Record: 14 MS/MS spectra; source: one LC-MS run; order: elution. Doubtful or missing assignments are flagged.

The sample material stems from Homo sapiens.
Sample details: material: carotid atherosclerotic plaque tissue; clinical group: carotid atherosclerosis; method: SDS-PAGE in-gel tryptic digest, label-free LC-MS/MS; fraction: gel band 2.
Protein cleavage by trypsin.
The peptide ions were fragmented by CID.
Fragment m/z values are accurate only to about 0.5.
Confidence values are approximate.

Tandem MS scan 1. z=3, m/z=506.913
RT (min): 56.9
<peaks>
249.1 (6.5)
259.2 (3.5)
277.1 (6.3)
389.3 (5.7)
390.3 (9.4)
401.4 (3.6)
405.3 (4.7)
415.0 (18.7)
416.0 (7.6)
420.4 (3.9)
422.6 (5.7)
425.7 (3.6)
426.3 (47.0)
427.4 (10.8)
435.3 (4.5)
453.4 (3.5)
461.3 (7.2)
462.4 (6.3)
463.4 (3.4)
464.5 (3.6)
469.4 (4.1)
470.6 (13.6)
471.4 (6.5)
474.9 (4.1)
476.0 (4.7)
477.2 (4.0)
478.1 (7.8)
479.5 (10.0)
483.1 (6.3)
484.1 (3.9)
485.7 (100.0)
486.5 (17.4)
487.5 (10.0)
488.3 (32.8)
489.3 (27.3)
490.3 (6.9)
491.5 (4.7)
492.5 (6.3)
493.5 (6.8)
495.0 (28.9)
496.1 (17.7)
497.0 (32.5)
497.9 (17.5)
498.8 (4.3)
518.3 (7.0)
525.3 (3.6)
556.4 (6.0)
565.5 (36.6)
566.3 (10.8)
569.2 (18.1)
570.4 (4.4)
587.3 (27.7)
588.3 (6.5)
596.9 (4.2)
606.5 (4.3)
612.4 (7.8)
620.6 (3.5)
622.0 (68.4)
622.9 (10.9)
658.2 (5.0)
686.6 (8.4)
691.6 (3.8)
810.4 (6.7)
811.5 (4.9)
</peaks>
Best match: M(+15.99)ELERPGGN(+0.98)EITR (90%)
Mods: oxidation on M1 and deamidation on N9 | Formula: C61H103N19O24S
Ion assignments:
a2: 249.1
b2: 277.1
y3: 389.3
b3: 390.3
b7^2 or y11^3: 415.0
y4: 518.3
y10^2: 565.5
y11^2: 622.0
y12^2: 686.6

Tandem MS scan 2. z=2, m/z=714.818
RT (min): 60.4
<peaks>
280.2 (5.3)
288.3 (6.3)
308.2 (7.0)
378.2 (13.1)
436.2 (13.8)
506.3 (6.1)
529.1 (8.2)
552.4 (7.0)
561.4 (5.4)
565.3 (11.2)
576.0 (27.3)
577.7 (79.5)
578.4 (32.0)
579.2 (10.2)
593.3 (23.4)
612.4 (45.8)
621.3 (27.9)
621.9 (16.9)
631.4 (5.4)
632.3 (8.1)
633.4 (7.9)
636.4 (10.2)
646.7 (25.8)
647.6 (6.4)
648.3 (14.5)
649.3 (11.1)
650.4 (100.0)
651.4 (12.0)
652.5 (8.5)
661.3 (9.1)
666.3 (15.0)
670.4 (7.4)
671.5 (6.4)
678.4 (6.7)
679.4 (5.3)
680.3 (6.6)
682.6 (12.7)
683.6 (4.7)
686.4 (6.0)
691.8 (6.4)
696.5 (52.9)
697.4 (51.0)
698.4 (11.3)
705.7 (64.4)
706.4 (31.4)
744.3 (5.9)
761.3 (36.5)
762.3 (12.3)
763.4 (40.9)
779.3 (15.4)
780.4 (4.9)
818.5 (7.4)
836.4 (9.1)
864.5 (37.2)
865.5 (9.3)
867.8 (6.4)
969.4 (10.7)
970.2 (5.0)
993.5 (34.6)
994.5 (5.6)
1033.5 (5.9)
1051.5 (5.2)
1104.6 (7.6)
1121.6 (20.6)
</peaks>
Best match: C(+57.02)FQETIGSQC(+71.04)GK (70%)
Ion assignments:
a2: 280.2
b2: 308.2
y3: 378.2
b3: 436.2
y4: 506.3
y10^2: 561.4
b4: 565.3
y5: 593.3
y6-H2O: 632.3
b5-H2O: 648.3
y6: 650.4
y6 isotope: 651.4
b5: 666.3
parent-H2O^2: 705.7
b6-H2O: 761.3
y7: 763.4
b6: 779.3
b6 isotope: 780.4
b7-H2O: 818.5
b7: 836.4
y8: 864.5
y8 isotope: 865.5
y9: 993.5
y9 isotope: 994.5
b9-H2O: 1033.5
b9: 1051.5
y10-NH3: 1104.6
y10: 1121.6

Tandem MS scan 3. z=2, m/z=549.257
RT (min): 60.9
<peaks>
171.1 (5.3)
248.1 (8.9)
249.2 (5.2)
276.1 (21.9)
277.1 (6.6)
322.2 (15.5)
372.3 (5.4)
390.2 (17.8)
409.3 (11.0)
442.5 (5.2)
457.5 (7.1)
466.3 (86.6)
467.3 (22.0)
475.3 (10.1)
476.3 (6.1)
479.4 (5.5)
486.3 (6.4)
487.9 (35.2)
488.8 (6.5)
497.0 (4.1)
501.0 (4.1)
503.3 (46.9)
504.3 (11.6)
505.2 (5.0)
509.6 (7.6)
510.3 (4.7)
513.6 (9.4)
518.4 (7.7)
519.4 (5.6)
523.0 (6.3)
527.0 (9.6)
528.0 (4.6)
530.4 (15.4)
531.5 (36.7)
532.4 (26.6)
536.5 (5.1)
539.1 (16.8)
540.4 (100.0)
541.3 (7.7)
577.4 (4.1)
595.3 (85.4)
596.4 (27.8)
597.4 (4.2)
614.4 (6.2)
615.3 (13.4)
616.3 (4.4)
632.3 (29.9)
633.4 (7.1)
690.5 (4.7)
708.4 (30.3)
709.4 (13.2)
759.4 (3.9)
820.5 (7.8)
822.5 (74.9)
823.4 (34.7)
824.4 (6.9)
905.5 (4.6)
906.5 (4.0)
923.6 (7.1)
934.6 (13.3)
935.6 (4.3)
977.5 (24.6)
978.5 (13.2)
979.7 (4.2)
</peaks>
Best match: C(+71.04)TNLEGSFR (70%)
Ion assignments:
a2: 248.1
b2: 276.1
y2: 322.2
b3-H2O: 372.3
b3: 390.2
y3: 409.3
y4: 466.3
y4 isotope: 467.3
b4-NH3: 486.3
b4: 503.3
b4 isotope: 504.3
parent-H2O^2: 540.4
y5-H2O: 577.4
y5: 595.3
y5 isotope: 596.4
b5-H2O: 614.4
b5-NH3: 615.3
b5-NH3 isotope: 616.3
b5: 632.3
b5 isotope: 633.4
y6: 708.4
y6 isotope: 709.4
b7-NH3: 759.4
y7: 822.5
y7 isotope: 823.4

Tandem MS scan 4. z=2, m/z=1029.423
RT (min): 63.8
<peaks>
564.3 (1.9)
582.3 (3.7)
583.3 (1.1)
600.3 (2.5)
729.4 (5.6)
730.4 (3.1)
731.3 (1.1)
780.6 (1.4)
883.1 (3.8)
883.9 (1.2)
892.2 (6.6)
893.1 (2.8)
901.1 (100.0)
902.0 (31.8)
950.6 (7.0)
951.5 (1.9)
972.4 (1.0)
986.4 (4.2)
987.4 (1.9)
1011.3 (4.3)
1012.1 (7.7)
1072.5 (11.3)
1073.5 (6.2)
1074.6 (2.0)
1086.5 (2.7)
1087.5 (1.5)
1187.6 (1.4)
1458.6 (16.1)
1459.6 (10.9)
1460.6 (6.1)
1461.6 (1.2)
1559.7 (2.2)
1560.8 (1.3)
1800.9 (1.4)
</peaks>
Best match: GTVPGSTPC(+71.04)DPNSGSC(+57.02)YC(+57.02)K (40%)
Ion assignments:
b7-H2O: 582.3
b7: 600.3
y16^2: 901.1
y17^2: 950.6
b10: 986.4
b10 isotope: 987.4
y9: 1072.5
y9 isotope: 1073.5
y12: 1458.6
y12 isotope: 1459.6
y13: 1559.7
y13 isotope: 1560.8

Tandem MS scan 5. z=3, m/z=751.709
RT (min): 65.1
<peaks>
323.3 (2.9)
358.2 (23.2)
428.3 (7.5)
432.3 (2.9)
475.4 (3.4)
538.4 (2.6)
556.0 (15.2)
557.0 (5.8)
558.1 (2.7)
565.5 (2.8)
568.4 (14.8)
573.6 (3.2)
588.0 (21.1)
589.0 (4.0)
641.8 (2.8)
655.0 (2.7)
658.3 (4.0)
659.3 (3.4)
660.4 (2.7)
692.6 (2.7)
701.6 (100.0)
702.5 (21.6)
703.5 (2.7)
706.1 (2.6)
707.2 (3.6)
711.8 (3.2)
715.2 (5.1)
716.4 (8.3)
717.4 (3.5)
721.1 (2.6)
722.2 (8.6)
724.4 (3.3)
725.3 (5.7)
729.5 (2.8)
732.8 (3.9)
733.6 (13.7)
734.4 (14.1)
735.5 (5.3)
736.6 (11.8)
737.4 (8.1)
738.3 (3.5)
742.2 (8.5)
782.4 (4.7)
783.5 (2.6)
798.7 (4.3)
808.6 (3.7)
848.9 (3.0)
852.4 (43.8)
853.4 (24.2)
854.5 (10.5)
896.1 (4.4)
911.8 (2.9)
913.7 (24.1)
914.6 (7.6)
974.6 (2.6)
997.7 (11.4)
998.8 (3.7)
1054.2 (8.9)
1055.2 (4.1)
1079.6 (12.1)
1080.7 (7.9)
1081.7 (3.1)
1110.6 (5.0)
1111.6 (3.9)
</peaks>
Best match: TC(+71.04)RPEGHPPQPEAPQEPALK (70%)
Ion assignments:
b6^2: 358.2
y4: 428.3
b3: 432.3
b10^2: 588.0
b5: 658.3
y13^2: 701.6
b13^2: 736.6
y7: 782.4
y7 isotope: 783.5
b7: 852.4
b16^2: 913.7
b18^2: 997.7
b19^2: 1054.2
y10: 1079.6
y10 isotope: 1080.7

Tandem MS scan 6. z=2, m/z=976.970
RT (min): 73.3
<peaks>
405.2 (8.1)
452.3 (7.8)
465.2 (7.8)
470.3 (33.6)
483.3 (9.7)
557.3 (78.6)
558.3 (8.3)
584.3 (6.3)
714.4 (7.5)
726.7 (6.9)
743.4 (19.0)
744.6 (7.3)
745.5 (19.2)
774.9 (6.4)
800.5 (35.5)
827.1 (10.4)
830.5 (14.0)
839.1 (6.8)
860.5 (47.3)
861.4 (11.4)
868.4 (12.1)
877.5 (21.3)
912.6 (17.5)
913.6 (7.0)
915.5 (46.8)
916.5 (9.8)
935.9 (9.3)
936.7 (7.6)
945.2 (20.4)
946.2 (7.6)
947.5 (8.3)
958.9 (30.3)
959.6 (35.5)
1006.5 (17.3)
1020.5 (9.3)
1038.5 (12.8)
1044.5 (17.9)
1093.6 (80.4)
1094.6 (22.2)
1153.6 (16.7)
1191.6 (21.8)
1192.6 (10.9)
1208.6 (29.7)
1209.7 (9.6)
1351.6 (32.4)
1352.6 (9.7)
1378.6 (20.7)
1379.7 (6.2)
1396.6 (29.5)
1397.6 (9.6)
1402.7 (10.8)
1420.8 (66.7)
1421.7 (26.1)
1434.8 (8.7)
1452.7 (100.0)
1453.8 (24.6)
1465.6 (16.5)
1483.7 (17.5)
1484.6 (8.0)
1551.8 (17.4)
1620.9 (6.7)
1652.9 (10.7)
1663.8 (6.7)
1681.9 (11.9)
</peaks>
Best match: YIQKPDN(+0.98)SPC(+57.02)SITDSVK (99%)
Mods: deamidation on N7 and carbamidomethylation on C10 | Formula: C83H133N21O31S
Ion assignments:
b3: 405.2
b8-H2O^2: 465.2
b6: 745.5
y14^2: 774.9
y15^2: 839.1
b7: 860.5
b7 isotope: 861.4
b8: 947.5
y9: 1006.5
b9: 1044.5
y10: 1093.6
y10 isotope: 1094.6
y11-NH3: 1191.6
y11-NH3 isotope: 1192.6
y11: 1208.6
y11 isotope: 1209.7
y13-H2O: 1402.7
y13: 1420.8
y13 isotope: 1421.7
b14: 1620.9

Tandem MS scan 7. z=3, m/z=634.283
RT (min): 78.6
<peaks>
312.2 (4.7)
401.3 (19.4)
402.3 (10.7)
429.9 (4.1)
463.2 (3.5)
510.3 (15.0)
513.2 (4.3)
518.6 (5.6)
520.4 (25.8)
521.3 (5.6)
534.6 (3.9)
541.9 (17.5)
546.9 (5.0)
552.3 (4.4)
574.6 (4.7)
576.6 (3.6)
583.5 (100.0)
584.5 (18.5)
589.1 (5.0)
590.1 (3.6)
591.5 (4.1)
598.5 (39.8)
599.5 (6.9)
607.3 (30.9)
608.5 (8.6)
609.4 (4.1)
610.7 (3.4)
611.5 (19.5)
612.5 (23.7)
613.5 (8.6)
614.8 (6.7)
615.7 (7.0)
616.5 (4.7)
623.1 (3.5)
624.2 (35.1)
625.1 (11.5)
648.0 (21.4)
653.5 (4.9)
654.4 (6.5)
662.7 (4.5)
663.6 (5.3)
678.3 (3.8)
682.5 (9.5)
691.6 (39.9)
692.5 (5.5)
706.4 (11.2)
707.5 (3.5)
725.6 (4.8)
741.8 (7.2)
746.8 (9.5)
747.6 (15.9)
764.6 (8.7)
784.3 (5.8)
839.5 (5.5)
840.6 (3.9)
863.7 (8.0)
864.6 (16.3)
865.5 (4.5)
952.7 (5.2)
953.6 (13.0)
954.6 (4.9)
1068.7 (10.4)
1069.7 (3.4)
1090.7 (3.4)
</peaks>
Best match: unknown

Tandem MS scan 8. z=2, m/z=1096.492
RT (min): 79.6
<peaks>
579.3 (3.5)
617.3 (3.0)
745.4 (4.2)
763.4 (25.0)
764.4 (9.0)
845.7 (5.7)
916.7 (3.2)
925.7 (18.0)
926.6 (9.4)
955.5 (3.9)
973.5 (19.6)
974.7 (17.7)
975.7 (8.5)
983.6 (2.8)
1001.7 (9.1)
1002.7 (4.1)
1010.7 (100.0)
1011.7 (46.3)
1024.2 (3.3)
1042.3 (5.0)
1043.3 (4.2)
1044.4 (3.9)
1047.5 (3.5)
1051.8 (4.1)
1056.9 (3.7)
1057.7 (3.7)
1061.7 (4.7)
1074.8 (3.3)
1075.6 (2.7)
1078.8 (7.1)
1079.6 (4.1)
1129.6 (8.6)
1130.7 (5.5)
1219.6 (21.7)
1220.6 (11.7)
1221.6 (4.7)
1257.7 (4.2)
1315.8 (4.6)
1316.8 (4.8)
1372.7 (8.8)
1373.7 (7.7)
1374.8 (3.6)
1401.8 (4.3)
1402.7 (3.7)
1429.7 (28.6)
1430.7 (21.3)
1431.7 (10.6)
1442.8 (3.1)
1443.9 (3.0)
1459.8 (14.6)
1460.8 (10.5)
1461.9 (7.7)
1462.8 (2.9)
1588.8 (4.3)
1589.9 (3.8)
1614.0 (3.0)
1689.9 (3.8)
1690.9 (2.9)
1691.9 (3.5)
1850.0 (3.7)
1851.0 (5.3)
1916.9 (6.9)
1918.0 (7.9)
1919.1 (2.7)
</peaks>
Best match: GDAVC(+57.02)TESGWRPLPSC(+71.04)EEK (70%)
Ion assignments:
y4: 579.3
y6-H2O: 745.4
y6: 763.4
y6 isotope: 764.4
y14^2: 845.7
y15^2: 925.7
y8-H2O: 955.5
y8: 973.5
y17-H2O^2: 1001.7
y17^2: 1010.7
y9: 1129.6
y9 isotope: 1130.7
b11: 1219.6
b11 isotope: 1220.6
y10: 1315.8
y11: 1372.7
y11 isotope: 1373.7
a13: 1401.8
b13: 1429.7
b13 isotope: 1430.7
y12-NH3: 1442.8
y12-NH3 isotope: 1443.9
y12: 1459.8
y12 isotope: 1460.8
y13: 1588.8
y13 isotope: 1589.9
y14: 1689.9
y14 isotope: 1690.9
y15: 1850.0
b17: 1916.9
b17 isotope: 1918.0

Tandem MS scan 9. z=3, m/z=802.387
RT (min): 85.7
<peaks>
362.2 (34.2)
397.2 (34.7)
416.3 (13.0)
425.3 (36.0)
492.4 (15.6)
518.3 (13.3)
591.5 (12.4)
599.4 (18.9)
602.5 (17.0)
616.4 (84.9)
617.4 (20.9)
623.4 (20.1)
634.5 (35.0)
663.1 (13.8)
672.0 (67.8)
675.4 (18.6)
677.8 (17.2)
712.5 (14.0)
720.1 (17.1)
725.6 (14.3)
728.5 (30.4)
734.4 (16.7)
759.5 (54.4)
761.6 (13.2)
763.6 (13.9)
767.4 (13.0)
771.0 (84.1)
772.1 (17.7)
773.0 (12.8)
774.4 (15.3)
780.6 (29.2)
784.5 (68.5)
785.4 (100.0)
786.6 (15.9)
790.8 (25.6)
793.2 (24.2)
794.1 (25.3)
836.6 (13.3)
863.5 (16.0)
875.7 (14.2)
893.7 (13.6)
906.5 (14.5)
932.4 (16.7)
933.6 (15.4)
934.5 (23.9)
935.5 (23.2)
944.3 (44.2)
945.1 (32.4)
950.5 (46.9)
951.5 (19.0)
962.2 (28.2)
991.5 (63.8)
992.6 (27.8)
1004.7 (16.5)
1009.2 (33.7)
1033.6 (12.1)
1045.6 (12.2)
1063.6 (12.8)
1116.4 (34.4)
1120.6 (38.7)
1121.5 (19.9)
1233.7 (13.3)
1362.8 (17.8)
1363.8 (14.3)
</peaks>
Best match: KGC(+57.02)QQGQGAEINAISEN(+0.98)TETLR (90%)
Mods: carbamidomethylation on C3 and deamidation on N17 | Formula: C96H161N31O39S
Ion assignments:
y4: 518.3
b13^2: 672.0
b14^2: 728.5
y6: 734.4
b16^2: 836.6
y7: 863.5
y8-H2O: 932.4
b18^2: 944.3
y8: 950.5
y8 isotope: 951.5
b19^2: 1009.2
y9: 1063.6
b21^2: 1116.4

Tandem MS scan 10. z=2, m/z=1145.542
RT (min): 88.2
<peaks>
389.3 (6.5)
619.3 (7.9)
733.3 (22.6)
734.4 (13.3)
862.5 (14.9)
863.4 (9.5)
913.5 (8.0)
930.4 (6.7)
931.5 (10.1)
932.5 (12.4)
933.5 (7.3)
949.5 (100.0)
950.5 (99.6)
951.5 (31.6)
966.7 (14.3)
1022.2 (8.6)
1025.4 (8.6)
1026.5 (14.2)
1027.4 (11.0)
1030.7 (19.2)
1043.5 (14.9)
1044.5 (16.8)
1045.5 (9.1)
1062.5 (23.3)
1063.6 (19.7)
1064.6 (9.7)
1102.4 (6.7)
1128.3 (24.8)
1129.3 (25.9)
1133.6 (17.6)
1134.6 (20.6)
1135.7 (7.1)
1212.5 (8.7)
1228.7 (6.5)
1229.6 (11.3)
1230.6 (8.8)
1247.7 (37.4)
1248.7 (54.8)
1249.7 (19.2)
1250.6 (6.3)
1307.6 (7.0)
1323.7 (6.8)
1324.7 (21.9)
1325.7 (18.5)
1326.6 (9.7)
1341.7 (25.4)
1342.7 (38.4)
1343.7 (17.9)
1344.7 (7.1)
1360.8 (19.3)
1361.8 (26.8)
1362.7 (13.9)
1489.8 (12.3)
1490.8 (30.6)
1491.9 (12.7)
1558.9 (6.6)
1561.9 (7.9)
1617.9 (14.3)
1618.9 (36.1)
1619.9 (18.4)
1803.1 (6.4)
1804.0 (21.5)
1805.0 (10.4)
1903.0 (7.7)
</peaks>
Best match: GC(+71.04)QQGQGAEINAISENTETLR (70%)
Ion assignments:
y3: 389.3
y5: 619.3
y6: 733.3
y6 isotope: 734.4
y7: 862.5
y7 isotope: 863.4
b9-NH3: 913.5
b9: 930.4
y8-H2O: 931.5
y8-NH3: 932.5
y8-NH3 isotope: 933.5
y8: 949.5
b10-NH3: 1026.5
b10-NH3 isotope: 1027.4
b10: 1043.5
y9-H2O: 1044.5
y9: 1062.5
y9 isotope: 1063.6
y10: 1133.6
b12: 1228.7
y11-H2O: 1229.6
y11: 1247.7
b13-H2O: 1323.7
b13-NH3: 1324.7
b13-NH3 isotope: 1325.7
b13: 1341.7
y12-H2O: 1342.7
y12: 1360.8
y13: 1489.8
y15: 1617.9
y17: 1803.1

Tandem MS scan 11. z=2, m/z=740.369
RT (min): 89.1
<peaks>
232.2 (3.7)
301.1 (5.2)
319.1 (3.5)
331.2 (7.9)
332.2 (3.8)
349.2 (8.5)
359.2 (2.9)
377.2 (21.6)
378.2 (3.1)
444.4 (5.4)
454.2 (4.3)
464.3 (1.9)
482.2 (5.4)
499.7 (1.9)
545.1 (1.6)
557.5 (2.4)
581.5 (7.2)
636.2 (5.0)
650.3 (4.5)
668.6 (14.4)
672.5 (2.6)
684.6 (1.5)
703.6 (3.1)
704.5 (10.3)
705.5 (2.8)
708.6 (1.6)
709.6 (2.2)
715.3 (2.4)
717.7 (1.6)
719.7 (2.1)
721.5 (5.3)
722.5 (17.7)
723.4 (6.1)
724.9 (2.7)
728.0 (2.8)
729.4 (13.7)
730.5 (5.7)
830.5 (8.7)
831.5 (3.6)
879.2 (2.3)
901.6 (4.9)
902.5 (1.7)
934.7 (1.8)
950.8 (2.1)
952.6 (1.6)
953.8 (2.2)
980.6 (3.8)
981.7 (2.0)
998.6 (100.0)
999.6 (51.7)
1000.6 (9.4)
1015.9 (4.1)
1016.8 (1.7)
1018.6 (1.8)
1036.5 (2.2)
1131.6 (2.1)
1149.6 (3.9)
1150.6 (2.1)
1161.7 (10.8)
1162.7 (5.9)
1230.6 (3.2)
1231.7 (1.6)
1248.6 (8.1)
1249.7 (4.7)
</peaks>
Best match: GSC(+71.04)YPATGDLLVGR (90%)
Mods: propionamide on C3 | Formula: C63H102N18O21S
Ion assignments:
y2: 232.2
b3-H2O: 301.1
b3: 319.1
y3: 331.2
y4: 444.4
a4: 454.2
b4: 482.2
y5: 557.5
y11^2: 581.5
b6: 650.3
y12^2: 668.6
y6: 672.5
y7: 729.4
y7 isotope: 730.5
y8: 830.5
y8 isotope: 831.5
y9: 901.6
y9 isotope: 902.5
y10-H2O: 980.6
y10: 998.6
y10 isotope: 999.6
b10: 1036.5
b11-H2O: 1131.6
b11: 1149.6
b11 isotope: 1150.6
y11: 1161.7
y11 isotope: 1162.7
b12-H2O: 1230.6
b12-H2O isotope: 1231.7
b12: 1248.6
b12 isotope: 1249.7

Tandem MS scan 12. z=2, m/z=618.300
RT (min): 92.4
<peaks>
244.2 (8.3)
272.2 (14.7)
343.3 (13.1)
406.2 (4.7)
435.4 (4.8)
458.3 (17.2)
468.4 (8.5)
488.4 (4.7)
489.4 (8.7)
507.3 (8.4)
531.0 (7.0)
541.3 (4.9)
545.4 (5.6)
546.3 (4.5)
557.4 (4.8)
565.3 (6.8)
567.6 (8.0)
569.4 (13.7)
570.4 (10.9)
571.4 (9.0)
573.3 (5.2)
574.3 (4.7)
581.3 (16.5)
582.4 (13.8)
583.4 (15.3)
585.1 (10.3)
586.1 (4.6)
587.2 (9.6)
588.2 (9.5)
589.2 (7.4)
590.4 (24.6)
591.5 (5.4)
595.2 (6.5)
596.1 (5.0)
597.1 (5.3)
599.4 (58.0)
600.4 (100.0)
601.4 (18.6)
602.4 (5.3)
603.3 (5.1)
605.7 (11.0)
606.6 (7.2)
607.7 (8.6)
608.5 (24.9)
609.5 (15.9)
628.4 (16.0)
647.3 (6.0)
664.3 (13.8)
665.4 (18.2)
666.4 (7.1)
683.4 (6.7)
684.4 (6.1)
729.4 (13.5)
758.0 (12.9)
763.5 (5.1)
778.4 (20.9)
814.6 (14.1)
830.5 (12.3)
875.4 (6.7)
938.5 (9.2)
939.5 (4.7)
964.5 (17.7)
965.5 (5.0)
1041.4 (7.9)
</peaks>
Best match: (+27.99)-ETFTTGLDAPR (90%)
Mods: formylation on the N-terminus | Formula: C53H82N14O20
Ion assignments:
y2: 272.2
y3: 343.3
b3: 406.2
y4: 458.3
y9^2: 489.4
b4: 507.3
y5: 571.4
b5-H2O: 590.4
b5-H2O isotope: 591.5
y6: 628.4
b6-H2O: 647.3
b6: 665.4
b6 isotope: 666.4
y7: 729.4
b7: 778.4
y8: 830.5
b8-H2O: 875.4
b9: 964.5
b9 isotope: 965.5

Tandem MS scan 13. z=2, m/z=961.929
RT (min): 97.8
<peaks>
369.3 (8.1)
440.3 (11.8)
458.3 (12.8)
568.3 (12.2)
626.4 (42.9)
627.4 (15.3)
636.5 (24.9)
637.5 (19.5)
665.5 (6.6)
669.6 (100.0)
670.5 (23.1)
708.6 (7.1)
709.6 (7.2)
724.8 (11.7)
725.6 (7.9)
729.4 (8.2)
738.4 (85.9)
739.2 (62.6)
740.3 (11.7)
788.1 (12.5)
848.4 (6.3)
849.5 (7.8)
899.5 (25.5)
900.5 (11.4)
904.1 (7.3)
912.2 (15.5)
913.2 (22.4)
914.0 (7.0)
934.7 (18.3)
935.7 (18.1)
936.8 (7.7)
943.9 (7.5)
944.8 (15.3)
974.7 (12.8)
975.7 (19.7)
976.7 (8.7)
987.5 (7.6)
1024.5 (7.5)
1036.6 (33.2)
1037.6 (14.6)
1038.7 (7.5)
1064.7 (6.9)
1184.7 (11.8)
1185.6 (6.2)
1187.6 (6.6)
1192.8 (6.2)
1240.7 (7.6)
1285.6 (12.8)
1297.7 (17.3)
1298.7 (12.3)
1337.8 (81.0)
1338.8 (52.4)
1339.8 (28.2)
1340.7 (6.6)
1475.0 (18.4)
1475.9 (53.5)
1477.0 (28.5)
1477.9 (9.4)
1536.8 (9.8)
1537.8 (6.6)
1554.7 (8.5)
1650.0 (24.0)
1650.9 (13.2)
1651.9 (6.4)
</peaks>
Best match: C(+57.02)VN(-17.03)TQPGFHC(+57.02)LPC(+57.02)PPR (55%) or C(+57.02)VNTQ(-17.03)PGFHC(+57.02)LPC(+57.02)PPR (15%)
Ion assignments (top candidate):
y3: 369.3
b4-H2O: 440.3
b4: 458.3
b5-H2O: 568.3
y5: 626.4
y5 isotope: 627.4
b6-H2O: 665.5
y11^2: 669.6
y7: 899.5
y7 isotope: 900.5
b9: 1024.5
y8: 1036.6
y8 isotope: 1037.6
b10: 1184.7
b10 isotope: 1185.6
y10: 1240.7
b11: 1297.7
b11 isotope: 1298.7
y11: 1337.8
y11 isotope: 1338.8
b13-H2O: 1536.8
b13: 1554.7

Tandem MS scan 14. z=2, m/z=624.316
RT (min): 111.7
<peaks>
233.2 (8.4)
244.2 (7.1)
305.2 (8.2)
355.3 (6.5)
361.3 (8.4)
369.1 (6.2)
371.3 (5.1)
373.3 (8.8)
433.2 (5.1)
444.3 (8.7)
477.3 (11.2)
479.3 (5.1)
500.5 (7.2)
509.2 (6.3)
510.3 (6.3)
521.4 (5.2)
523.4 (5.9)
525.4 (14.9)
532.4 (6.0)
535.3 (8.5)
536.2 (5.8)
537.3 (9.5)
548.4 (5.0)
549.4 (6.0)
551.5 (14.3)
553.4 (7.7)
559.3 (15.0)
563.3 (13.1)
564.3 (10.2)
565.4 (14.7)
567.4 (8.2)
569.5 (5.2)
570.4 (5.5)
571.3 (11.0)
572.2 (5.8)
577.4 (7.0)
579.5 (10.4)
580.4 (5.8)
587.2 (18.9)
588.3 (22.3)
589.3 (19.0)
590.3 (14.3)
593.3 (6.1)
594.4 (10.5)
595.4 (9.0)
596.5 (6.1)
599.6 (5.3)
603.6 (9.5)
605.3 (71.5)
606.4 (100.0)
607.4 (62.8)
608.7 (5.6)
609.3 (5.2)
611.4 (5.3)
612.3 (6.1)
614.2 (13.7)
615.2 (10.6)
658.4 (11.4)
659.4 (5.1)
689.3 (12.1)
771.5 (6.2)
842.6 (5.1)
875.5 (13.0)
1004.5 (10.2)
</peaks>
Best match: (+27.99)-FTEAIVDAEPK (35%)
Ion assignments:
y2: 244.2
y3-H2O: 355.3
y3: 373.3
y4: 444.3
b4: 477.3
y5: 559.3
y6: 658.4
y6 isotope: 659.4
b6: 689.3
y7: 771.5
y8: 842.6
b8: 875.5
b9: 1004.5